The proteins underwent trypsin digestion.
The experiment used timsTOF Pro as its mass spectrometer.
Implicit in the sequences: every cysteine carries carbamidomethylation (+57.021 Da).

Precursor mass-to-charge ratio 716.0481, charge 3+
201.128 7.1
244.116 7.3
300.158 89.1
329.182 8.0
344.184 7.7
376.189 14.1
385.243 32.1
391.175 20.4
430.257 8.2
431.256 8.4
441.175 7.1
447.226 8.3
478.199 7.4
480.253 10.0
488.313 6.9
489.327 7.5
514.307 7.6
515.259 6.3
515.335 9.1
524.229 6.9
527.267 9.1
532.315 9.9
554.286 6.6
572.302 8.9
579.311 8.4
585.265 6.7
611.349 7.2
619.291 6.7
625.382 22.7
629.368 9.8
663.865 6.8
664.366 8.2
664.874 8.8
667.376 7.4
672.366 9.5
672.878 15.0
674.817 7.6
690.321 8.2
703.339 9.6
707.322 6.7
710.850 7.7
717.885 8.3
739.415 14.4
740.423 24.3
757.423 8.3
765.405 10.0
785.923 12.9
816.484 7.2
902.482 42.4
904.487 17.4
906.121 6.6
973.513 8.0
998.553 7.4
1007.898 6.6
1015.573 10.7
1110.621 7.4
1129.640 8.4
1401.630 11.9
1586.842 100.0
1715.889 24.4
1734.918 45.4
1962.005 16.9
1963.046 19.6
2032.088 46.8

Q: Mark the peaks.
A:
  488.313 y4
  625.382 y5 +H
  739.415 y6 +N
  902.482 y7 +Y
  1015.573 y8 +I
  672.366 y11(2+) +SQL
  765.405 y12(2+) +W
  1586.842 y13 +G
  1962.005 y16 +DLF
  300.158 b3 +LAD
  998.553 y8-NH3
  1110.621 y9-H2O
  663.865 y11-NH3(2+)
  1715.889 y14-H2O
  329.182 internal SQL
  391.175 internal FGW
  515.259 internal WSQL
  664.366 y11-NH3(2+)+i

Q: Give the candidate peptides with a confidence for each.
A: LADLFGWSQLIYNHLTVR [99%]

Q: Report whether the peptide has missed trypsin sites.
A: Zero.

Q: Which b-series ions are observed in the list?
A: b3.